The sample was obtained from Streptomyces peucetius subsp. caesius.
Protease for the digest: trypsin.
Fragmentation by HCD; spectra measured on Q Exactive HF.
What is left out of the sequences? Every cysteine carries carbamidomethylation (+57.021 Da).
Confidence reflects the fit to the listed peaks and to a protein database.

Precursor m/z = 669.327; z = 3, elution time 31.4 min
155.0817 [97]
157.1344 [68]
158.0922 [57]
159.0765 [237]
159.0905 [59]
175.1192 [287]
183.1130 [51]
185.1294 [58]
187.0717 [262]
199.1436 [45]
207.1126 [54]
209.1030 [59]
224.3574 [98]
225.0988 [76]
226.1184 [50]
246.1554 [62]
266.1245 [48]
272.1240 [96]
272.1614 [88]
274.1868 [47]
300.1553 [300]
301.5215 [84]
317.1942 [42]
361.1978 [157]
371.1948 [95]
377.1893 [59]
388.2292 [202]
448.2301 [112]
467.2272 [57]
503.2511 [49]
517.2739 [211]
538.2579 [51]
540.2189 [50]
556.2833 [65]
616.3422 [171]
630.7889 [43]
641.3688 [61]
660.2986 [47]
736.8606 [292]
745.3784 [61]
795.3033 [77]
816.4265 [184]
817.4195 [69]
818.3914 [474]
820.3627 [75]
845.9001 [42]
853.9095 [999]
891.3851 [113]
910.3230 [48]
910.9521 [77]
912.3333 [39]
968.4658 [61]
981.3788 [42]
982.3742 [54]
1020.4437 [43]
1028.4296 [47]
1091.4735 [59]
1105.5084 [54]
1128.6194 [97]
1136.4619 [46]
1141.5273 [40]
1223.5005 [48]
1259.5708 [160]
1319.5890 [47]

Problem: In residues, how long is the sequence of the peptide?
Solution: It contains 20 residues.

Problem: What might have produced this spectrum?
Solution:
* DAIAYGRPGSSDAEVEAAAR, very strong, 99%

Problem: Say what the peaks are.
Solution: 175.1192 -> y1, 246.1554 -> y2, 317.1942 -> y3, 388.2292 -> y4, 517.2739 -> y5, 616.3422 -> y6, 745.3784 -> y7, 816.4265 -> y8, 1105.5084 -> y11, 736.8606 -> y15(2+), 818.3914 -> y16(2+), 853.9095 -> y17(2+), 187.0717 -> b2, 300.1553 -> b3, 371.1948 -> b4, 538.2579 -> b11(2+), 158.0922 -> y1-17, 159.0765 -> a2, 272.1614 -> a3, 155.0817 -> internal-PG, 157.1344 -> internal-AI-28, 185.1294 -> internal-AI, 272.1240 -> internal-EAA, 448.2301 -> internal-AYGR

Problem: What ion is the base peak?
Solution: The peak at m/z 853.9095 is assigned to y17(2+), which represents the last 17 residues (AYGRPGSSDAEVEAAAR), charge 2+.

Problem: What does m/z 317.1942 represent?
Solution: m/z 317.1942 represents y3, namely the last 3 residues (AAR), charge 1+.